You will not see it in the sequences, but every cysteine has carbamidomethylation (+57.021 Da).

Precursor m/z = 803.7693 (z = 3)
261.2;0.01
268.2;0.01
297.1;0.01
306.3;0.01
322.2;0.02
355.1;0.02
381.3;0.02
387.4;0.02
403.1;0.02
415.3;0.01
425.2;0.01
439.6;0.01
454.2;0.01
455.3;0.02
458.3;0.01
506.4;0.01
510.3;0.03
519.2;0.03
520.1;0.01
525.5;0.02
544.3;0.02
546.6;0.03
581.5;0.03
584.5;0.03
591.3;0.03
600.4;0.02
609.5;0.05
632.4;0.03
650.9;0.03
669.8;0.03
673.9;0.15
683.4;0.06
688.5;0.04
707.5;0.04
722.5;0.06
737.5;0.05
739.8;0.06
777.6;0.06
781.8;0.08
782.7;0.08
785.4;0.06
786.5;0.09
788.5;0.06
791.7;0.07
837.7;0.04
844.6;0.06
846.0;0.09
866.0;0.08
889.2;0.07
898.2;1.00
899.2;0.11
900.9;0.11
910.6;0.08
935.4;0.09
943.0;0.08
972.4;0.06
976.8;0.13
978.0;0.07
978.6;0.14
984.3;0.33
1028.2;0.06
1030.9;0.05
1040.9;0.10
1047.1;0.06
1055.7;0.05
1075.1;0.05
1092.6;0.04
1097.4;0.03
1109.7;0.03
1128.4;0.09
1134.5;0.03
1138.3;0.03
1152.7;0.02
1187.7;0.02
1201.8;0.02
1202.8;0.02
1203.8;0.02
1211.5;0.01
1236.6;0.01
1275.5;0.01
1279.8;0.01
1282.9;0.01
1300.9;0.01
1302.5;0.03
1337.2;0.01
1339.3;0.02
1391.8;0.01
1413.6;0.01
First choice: ESLIFEESK(+8)QTMQQLVEIIK(+8), 0.99
Modified residues: a heavy SILAC label on K9 and a heavy SILAC label on K20; Molecular formula: C94[13C]12H177N21[15N]4O35S; Intensity explained: 26%; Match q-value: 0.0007; From protein: Valine--tRNA ligase (valS, A6QHJ8); Protein positions: 712-731
Annotation:
- y4, 510.3
- y5, 609.5
- y6, 722.5
- y8, 978.6
- y9, 1109.7
- y14++, 846.0
- y15++, 910.6
- y16++, 984.3
- y17++, 1040.9
- b8, 935.4
- b10++, 600.4
- b14++, 844.6
- b15++, 900.9
- b19++, 1128.4
- y9-NH3, 1092.6

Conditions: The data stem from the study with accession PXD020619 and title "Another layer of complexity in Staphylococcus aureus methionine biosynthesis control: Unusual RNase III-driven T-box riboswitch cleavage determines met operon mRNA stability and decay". Sample species: Staphylococcus aureus subsp. aureus str. Newman. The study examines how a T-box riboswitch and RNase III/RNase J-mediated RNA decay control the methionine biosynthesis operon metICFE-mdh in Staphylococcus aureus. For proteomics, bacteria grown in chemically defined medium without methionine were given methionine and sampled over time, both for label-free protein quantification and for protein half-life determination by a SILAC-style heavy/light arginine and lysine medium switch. Recorded for this sample: strain: Newman; material: cells; medium: chemically defined medium without methionine; treatment: methionine addition after methionine deprivation; dose: 10 mM methionine. The protein sample was treated with trypsin for digestion. Fragment m/z values are accurate only to about 0.5.